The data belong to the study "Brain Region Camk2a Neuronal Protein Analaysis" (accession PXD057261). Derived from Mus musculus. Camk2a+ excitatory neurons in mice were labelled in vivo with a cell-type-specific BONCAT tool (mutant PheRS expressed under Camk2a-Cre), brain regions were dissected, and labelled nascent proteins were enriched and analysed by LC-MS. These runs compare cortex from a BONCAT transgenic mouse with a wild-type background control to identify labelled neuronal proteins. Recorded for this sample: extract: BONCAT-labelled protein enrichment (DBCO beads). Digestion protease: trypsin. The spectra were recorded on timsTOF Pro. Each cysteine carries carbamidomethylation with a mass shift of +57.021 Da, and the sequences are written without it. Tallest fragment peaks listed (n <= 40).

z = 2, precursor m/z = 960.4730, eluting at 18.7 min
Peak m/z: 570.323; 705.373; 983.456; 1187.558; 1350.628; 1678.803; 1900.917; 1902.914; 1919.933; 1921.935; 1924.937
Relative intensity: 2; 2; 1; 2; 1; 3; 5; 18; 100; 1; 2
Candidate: QITQVYGFYDECLRK [strong]
Modifications: only the fixed ones
Share of listed intensity explained: 81%
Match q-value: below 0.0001
Precursor neutral mass: 1918.931 Da
Order not shown by the fragments: Q1-I2, T3-V5, G7-F8, Y9-D10, E11-K15
Peak labels:
ion	m/z
y5	705.37
y7	983.46
y9	1187.56
y10	1350.63
y13	1678.80
b5	570.32
prec	1919.93